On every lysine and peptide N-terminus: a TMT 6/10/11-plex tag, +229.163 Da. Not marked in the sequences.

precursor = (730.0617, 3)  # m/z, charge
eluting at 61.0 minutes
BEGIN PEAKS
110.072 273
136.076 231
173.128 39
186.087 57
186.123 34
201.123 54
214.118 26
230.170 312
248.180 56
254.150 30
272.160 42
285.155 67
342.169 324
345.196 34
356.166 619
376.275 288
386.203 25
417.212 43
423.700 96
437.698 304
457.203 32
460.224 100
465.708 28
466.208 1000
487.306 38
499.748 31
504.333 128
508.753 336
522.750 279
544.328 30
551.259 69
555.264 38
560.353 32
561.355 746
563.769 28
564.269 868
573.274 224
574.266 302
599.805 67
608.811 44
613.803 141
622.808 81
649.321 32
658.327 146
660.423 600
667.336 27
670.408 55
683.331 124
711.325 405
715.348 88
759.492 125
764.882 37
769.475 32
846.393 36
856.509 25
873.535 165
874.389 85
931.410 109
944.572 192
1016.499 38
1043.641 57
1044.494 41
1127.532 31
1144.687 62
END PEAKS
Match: DDGGHYGITVANVVGQK [high]
PTMs: only the fixed ones
Chemical formula: C90[13C]8H156N24[15N]2O30
Theoretical neutral mass: 2187.1690 Da
Precursor mass error: -2.6 ppm
Share of listed intensity explained: 87%
Bond coverage: 15 of 16
Protein: Titin (TTN, A0A5F5PKC5)
Residues: 24185-24201
Species: Equus caballus
Stretches of unproven order: none
Ions assigned: imm H 110.072 | imm Y 136.076 | int(TV-CO) 173.128 | int(AN) 186.087 | int(NV-CO) 186.123 | int(TV) 201.123 | int(NV) 214.118 | tag ion 230.170 | int(GIT-H2O) 254.150 | int(GIT) 272.160 | int(VAN) 285.155 | b1 345.196 | b5++ 356.166 | y1 376.275 | int(TVAN) 386.203 | b6++ 437.698 | b7-H2O++ 457.203 | b2 460.224 | b7++ 466.208 | y2-NH3 487.306 | y2 504.333 | b8++ 522.750 | y3-NH3 544.328 | y3 561.355 | b9-H2O++ 564.269 | b9++ 573.274 | b4 574.266 | b10-H2O++ 613.803 | b10++ 622.808 | b11-H2O++ 649.321 | b11++ 658.327 | y4 660.423 | a5 683.331 | b5 711.325 | b12++ 715.348 | y5 759.492 | b13++ 764.882 | a6 846.393 | y6-NH3 856.509 | y6 873.535 | b6 874.389 | b7 931.410 | y7 944.572 | a8 1016.499 | y8 1043.641 | b8 1044.494 | b9-H2O 1127.532 | y9 1144.687

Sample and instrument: The sample originates from Equus caballus. Conditions of this sample: strain: Warmblood; material: gluteus medius muscle; mixed groups: myofibrillar myopathy and control horses in one TMT10 set; extract: RIPA buffer protein extract, tryptic peptides. The digestion used trypsin. The instrument in this experiment was Q Exactive HF.